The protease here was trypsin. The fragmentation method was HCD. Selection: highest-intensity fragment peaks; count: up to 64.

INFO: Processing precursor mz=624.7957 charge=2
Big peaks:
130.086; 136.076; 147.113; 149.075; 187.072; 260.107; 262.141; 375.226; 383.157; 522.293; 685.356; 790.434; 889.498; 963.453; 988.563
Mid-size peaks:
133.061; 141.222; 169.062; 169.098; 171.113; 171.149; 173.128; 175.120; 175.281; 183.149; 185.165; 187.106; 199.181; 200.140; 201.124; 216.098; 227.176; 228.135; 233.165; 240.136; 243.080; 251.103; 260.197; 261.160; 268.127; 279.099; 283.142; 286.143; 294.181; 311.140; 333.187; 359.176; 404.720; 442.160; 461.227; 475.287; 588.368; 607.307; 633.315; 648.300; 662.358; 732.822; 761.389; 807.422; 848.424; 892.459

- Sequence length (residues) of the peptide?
  Its length is 10 residues.

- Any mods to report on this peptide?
  No reportable modification.

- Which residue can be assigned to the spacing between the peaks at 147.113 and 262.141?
  The peaks are 115.028 apart, matching aspartate (D) with residue mass 115.027.

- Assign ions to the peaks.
    130.086 y1-NH3
  136.076 Y immonium
  147.113 y1
  169.062 b2-H2O
  187.072 b2
  262.141 y2
  268.127 b3-H2O
  286.143 b3
  375.226 y3
  383.157 b4-H2O
  442.160 internal-DYY
  522.293 y4
  685.356 y5
  848.424 y6
  963.453 y7

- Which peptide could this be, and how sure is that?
  EGVDYYFIDK
Estimated confidence: confident

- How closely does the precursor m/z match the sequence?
  Theoretical m/z = 624.7928, thus error = +4.7 ppm.

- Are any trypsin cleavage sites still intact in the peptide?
  No, none.